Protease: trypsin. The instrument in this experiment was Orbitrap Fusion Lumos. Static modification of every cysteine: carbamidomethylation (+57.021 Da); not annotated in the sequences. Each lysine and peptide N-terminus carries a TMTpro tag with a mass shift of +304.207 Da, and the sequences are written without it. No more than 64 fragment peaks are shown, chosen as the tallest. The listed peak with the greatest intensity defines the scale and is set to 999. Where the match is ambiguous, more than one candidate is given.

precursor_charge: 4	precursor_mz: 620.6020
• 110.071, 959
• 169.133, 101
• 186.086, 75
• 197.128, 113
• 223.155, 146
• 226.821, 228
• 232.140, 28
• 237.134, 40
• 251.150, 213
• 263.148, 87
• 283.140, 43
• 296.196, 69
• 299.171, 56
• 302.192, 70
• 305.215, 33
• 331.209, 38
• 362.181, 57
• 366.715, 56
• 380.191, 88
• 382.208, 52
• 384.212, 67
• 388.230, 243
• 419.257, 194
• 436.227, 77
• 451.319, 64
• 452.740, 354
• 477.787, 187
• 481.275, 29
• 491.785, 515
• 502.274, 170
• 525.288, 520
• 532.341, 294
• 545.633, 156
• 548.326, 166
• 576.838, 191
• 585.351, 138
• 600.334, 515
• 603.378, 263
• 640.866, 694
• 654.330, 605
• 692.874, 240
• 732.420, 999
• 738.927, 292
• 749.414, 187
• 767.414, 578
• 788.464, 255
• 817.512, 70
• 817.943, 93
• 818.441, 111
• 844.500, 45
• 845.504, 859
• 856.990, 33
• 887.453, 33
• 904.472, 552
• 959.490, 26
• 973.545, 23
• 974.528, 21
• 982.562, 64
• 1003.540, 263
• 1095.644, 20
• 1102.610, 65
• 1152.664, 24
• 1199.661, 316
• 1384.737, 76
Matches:
1. NLAELHIGQPVVHLEHGVGR | high, 99%
PTMs: only the fixed ones
Molecular formula: C104[13C]7H180N32[15N]2O30
Share of listed intensity explained: 93%
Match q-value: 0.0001
Stretches of unproven order: G19-R20
Fragment assignments: 110.071 is immonium H; 169.133 is internal PV-CO; 186.086 is internal GQ; 197.128 is internal PV; 223.155 is internal LH-CO; 232.140 is y2; 237.134 is internal VH; 251.150 is internal LH; 263.148 is y5^2; 283.140 is internal GQP; 296.196 is internal PVV; 299.171 is internal IGQ; 305.215 is intact tag; 331.209 is y3; 362.181 is internal ELH-H2O; 380.191 is internal ELH; 382.208 is internal GQPV; 384.212 is y7^2; 388.230 is y4; 419.257 is b1; 436.227 is internal HIGQ; 452.740 is y8^2; 491.785 is b6^2; 502.274 is y9^2; 525.288 is y5; 532.341 is b2; 545.633 is y15^3; 548.326 is b7^2; 576.838 is b8^2; 600.334 is y11^2; 603.378 is b3; 640.866 is b9^2; 654.330 is y6; 692.874 is y13^2; 732.420 is b4; 738.927 is b11^2; 749.414 is y14^2; 767.414 is y7; 788.464 is b12^2; 817.512 is a5; 817.943 is y15^2; 818.441 is y15^2 iso1; 845.504 is b5; 856.990 is b13^2; 887.453 is y8-NH3; 904.472 is y8; 974.528 is y18^2; 982.562 is b6; 1003.540 is y9; 1095.644 is b7; 1102.610 is y10; 1152.664 is b8; 1199.661 is y11; 1384.737 is y13